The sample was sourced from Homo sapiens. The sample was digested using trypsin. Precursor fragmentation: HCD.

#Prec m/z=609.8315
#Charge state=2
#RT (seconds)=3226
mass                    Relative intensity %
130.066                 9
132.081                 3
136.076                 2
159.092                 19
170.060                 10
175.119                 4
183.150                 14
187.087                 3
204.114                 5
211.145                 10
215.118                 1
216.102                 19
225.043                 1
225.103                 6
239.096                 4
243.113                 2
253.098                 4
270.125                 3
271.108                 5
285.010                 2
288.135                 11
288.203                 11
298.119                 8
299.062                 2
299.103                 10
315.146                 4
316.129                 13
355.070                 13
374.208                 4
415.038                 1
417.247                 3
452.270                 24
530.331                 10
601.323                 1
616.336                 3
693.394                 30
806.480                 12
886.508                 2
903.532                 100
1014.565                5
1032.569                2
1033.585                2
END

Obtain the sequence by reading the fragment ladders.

Precursor m/z 609.8315, charge 2+, neutral mass 1217.648 Da.

y-ion ladder, read starting at the C-terminus, from H2O plus a proton (19.018):
y1 175.119: +156.101 = R
y2 288.203: +113.084 = L/I
y3 417.247: +129.044 = E
y4 530.331: +113.084 = L/I
y5 693.394: +163.063 = Y
y6 806.480: +113.086 = L/I
y7 903.532: +97.052 = P
y8 1032.569: +129.037 = a gap consistent with E
Subtracting the last y ion from MH+: 186.09 = W

These steps get as far as W<gap 129.037>PLYLELR, leaving the gaps open. L is written for L/I.

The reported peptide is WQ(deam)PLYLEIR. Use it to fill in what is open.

The gap of 129.037 is Q(deam), calculated 129.043.
Whole peptide: calculated 1217.644 Da, measured 1217.648.

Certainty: 99%
Ion assignments: {"y1 +R": 175.119, "y2 +I": 288.203, "y3 +E": 417.247, "y4 +L": 530.331, "y5 +Y": 693.394, "y6 +L": 806.480, "y7 +P": 903.532, "y7++": 452.270, "y8 +Q(deam)": 1032.569, "b2 +WQ(deam)": 316.129, "y7-NH3": 886.508, "y8-H2O": 1014.565, "b2-H2O": 298.119, "b2-NH3": 299.103, "a2": 288.135, "prec-NH3++": 601.323, "internal PL-CO": 183.150, "internal PL": 211.145, "internal PLY": 374.208, "internal PLYLE": 616.336, "Imm-Y": 136.076, "Imm-W": 159.092}